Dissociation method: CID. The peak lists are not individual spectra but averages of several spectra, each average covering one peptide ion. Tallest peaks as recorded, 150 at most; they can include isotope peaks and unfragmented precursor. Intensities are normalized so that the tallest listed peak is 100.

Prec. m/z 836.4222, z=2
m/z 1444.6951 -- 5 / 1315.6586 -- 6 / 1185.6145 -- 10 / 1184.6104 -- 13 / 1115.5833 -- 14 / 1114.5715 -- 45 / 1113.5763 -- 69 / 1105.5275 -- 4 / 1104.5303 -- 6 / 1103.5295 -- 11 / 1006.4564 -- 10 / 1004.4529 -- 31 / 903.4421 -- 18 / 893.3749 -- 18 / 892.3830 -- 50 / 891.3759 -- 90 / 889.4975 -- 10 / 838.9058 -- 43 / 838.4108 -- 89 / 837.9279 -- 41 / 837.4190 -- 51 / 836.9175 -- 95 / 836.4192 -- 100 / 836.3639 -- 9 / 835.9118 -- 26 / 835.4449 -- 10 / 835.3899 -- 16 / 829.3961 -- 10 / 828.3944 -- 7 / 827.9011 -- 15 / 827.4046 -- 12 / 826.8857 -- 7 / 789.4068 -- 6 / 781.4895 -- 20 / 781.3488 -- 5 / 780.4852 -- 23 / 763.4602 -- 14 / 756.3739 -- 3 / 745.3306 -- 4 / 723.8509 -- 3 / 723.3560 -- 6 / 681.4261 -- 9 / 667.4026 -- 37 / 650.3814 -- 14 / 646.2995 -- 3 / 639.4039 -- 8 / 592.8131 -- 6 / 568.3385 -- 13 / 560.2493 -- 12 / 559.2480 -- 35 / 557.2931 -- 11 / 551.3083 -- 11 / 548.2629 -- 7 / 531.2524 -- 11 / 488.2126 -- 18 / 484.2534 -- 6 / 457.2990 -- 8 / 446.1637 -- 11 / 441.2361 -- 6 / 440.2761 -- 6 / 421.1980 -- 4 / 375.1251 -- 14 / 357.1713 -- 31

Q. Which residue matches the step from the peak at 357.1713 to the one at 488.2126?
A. Taking the difference yields 131.0413, in agreement with methionine (M), residue mass 131.0405.

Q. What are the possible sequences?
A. LNEMAPLNQLEGSQK
Confidence: secure, 99%

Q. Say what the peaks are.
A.
- 357.1713: b3
- 375.1251: internal-NEM
- 446.1637: internal-NEMA
- 488.2126: b4
- 531.2524: a5
- 548.2629: y5
- 557.2931: y10^2
- 559.2480: b5
- 560.2493: b5 iso1
- 592.8131: y11^2
- 789.4068: y7
- 827.4046: p-H2O^2
- 827.9011: p-NH3^2
- 828.3944: p-NH3^2 iso1
- 836.4192: p^2
- 836.9175: p^2 iso1
- 837.4190: p^2 iso2
- 837.9279: p^2 iso3
- 903.4421: y8
- 1113.5763: y10
- 1114.5715: y10 iso1
- 1115.5833: y10 iso2
- 1184.6104: y11
- 1185.6145: y11 iso1
- 1315.6586: y12
- 1444.6951: y13

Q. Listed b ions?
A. b3, b4 and b5.

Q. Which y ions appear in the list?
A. y5, y7, y8, y10, y11, y12 and y13.

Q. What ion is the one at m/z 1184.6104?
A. m/z: 1184.6104 | Ion: y11 | Description: the last 11 residues (APLNQLEGSQK), charge 1+